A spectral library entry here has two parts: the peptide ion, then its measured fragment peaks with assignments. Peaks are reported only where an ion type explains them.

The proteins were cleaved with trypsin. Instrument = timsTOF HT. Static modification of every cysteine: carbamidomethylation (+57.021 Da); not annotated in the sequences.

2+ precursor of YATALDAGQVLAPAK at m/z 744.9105
235.11 6 b2
286.17 6 internal-TAL
315.20 35 y3
318.14 11 b3-H2O
336.16 11 b3
372.15 4 internal-DAGQ
379.20 4 a4
386.24 25 y4
389.18 22 b4-H2O
401.21 12 internal-TALD
407.19 19 b4
492.28 12 a5
499.32 17 y5
502.27 7 b5-H2O
520.28 22 b5
598.40 15 y6
617.30 15 b6-H2O
618.86 8 y13-H2O^2+
635.30 17 b6
688.33 11 b7-H2O
706.34 9 b7
726.45 6 y7
783.47 68 y8
854.51 48 y9
891.42 17 b9
969.53 100 y10
972.47 5 b10-H2O
990.49 6 b10
1082.62 38 y11
1085.57 6 b11-H2O
1153.66 6 y12
1154.66 8 y12 13C
1174.61 5 b12
1254.70 13 y13
1307.74 6 y14-H2O
Reliability: very strong